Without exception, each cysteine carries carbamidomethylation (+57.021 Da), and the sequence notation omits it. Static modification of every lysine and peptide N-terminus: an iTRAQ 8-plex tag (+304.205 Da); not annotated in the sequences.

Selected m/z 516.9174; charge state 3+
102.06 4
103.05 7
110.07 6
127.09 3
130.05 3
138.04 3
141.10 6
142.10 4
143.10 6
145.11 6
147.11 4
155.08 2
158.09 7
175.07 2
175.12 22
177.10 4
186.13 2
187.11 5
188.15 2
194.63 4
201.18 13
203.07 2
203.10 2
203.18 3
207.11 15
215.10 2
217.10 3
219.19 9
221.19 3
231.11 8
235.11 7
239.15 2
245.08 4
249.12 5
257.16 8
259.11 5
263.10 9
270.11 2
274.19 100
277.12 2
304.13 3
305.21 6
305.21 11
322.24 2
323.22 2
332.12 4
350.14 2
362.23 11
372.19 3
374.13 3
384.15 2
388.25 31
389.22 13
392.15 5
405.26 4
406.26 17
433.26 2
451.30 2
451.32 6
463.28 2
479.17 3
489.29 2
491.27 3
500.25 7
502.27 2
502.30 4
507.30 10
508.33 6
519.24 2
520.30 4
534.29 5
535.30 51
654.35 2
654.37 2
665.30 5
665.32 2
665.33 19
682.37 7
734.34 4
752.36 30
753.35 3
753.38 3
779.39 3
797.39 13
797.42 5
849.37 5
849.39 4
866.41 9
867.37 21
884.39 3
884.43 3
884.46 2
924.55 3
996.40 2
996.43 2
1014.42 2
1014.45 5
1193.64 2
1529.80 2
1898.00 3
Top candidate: TEFDSFEDVR
Match probability: 99%
PTMs: only the fixed ones
Chemical formula: C61[13C]7H101N16[15N]O24
Theoretical neutral mass: 1547.7411 Da
Backbone bonds with an ion: 8 of 9
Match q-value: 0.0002
From protein: Lipoxygenase (Ahy_A09g045482, A0A445BMH6)
Measured neutral mass: 1547.730 Da
Stretches of unproven order: F6-E7
Peak assignments: 102.06 Imm-E | 158.09 y_1-NH3 | 175.12 y_1 | 187.11 DV-CO internal | 203.07 DS internal | 207.11 SF-CO internal | 215.10 DV internal | 217.10 SF-H2O internal | 235.11 SF internal | 245.08 ED internal | 249.12 EF-CO internal | 257.16 y_2-NH3 | 259.11 EF-H2O internal | 263.10 FD internal | 274.19 y_2 | 277.12 EF internal | 305.21 intact tag | 332.12 FDS-H2O internal | 350.14 FDS internal | 372.19 y_3-NH3 | 374.13 EFD-H2O internal | 389.22 y_3 | 392.15 EFD internal | 406.26 b_1 | 479.17 EFDS internal | 500.25 y_4-H2O | 507.30 a_2 | 535.30 b_2 | 654.37 a_3 | 665.33 y_5 | 682.37 b_3 | 734.34 y_6-H2O | 752.36 y_6 | 779.39 b_4-H2O | 797.39 b_4 | 849.37 y_7-H2O | 866.41 b_5-H2O | 867.37 y_7 | 884.43 b_5 | 996.43 y_8-H2O | 1014.45 y_8

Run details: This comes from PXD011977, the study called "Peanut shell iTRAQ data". Sampled organism(s): Arachis hypogaea. Recorded for this sample: run type: fraction series; material: shell; extract: high-pH reversed-phase peptide fraction; itraq channels: mixed treatment conditions. Cleavage enzyme: trypsin. Note that the instrument was TripleTOF 5600.